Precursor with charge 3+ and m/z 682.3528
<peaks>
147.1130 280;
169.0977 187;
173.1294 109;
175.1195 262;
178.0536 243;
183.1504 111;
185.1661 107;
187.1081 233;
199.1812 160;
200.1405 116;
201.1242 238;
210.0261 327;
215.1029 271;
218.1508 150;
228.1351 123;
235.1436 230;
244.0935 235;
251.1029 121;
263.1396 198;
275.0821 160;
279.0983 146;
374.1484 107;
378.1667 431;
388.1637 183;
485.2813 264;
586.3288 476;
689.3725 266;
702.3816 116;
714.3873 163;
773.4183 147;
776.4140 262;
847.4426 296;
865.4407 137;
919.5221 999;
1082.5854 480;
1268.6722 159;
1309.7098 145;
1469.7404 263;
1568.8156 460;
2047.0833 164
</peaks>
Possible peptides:
- VDYVVC(cam)NLYPFKETVAK - near certain, 99%
Mods: carbamidomethylation on C6
Error: +1.3 ppm
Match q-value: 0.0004
Source protein: Bifunctional purine biosynthesis protein ADE17 (ADE17, P38009)
Precursor neutral mass: 2044.037 Da
Fragment assignments:
mz,ion
147.1130,y1
218.1508,y2
919.5221,y8
1082.5854,y9
1309.7098,y11
1469.7404,y12
1568.8156,y13
215.1029,b2
378.1667,b3
200.1405,y2-H2O
201.1242,y2-NH3
187.1081,a2
228.1351,internal-NL
235.1436,internal-YV-CO
251.1029,internal-DY-CO
263.1396,internal-YV
275.0821,internal-C(cam)N
279.0983,internal-DY
374.1484,internal-VC(cam)N
388.1637,internal-C(cam)NL
702.3816,internal-PFKETV

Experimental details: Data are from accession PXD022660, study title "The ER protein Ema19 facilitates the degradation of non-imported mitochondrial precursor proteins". Species in the dataset: Chlamydomonas reinhardtii and Saccharomyces cerevisiae. Sample details: material: cell lysate; medium: full medium with 2% glucose; extract: GFP-Trap co-immunoprecipitation, on-bead tryptic digest. Cleavage enzyme: trypsin. The data come from Q Exactive HF. The software merged each recognised isotope cluster into one peak at charge 1.